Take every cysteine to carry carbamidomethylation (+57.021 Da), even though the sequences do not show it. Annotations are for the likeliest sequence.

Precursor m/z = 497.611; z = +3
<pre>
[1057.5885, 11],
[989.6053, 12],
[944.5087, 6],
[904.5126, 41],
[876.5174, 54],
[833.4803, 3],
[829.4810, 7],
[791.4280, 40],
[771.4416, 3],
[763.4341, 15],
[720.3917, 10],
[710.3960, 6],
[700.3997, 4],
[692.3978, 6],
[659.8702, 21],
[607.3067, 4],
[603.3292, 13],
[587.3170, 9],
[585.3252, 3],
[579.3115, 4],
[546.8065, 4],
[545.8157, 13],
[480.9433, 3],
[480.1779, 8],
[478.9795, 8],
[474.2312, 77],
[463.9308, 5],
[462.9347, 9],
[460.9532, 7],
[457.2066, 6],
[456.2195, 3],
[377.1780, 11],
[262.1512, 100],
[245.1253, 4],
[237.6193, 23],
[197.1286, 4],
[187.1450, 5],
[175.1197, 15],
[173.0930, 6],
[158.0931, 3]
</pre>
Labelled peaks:
175.1197 y1
262.1512 y2
377.1780 y3
474.2312 y4
237.6193 y4²⁺
587.3170 y5
700.3997 y6
771.4416 y7
603.3292 y11²⁺
659.8702 y12²⁺
710.3960 y13²⁺
173.0930 b2
607.3067 b6
720.3917 b7
791.4280 b8
904.5126 b9
158.0931 y1-NH3
245.1253 y2-NH3
456.2195 y4-H2O
457.2066 y4-NH3
579.3115 a6
692.3978 a7
763.4341 a8
876.5174 a9
Putative peptide: ATLDAIIALIPDSR with a sodium ion in place of a proton (+21.982 Da) (unlocalised) - 90%
Species: Chlamydomonas reinhardtii; Neutral mass: 1489.811 Da

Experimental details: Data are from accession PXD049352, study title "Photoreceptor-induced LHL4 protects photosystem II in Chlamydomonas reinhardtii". Organism of origin: Chlamydomonas reinhardtii. Digest: trypsin. Mass spectrometer used: Orbitrap Exploris 480.